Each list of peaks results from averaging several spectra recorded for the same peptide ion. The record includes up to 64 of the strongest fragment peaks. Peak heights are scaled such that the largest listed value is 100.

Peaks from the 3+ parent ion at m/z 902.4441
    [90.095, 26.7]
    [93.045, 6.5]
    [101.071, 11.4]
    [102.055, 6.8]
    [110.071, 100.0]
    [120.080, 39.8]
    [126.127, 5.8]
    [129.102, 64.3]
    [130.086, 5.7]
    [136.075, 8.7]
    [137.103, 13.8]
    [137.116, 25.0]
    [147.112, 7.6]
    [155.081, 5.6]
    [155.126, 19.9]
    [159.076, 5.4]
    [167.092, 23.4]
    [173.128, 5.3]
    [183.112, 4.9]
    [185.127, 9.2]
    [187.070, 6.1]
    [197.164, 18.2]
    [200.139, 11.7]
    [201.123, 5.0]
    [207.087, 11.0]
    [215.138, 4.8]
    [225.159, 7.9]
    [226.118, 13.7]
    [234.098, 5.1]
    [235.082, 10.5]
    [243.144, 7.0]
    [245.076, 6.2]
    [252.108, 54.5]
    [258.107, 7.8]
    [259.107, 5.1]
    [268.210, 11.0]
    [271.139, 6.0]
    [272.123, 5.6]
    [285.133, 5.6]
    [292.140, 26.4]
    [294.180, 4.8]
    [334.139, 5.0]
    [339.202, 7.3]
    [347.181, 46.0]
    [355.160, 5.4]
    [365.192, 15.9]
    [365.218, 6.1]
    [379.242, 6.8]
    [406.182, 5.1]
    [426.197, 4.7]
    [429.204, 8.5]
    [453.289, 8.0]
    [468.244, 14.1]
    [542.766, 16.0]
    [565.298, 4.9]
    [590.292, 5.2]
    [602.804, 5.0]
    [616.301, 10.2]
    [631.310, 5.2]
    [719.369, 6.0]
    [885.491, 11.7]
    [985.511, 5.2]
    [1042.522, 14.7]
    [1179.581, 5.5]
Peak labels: 147.11 y1 +K | 252.11 b2 +HN | 365.19 b3 +L | 429.20 b7(2+) | 542.77 b9(2+) +LN | 616.30 b10(2+) +F | 129.10 y1-H2O | 130.09 y1-NH3 | 234.10 b2-H2O | 235.08 b2-NH3 | 347.18 b3-H2O | 259.11 GGSG internal | 406.18 PH[Carbamidomethyl]N internal | 101.07 immonium Q | 102.06 immonium E | 110.07 immonium H | 120.08 immonium F
Plausible peptides:
* HNLPH[Carbamidomethyl]NSLNFVFH[Carbamidomethyl]GGSGSTAQEIK | 0.70
* HNLPH[Carbamidomethyl]NSLNFVFHGGSGSTAQE[Carbamidomethyl]IK | 0.20
The site of the modification is ambiguous.
From protein: Fructose-bisphosphate aldolase class 2 (fbaA, P0AB71)
Organism: Escherichia coli

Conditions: Sample source (organism): Escherichia coli. Fragment ions were generated by HCD.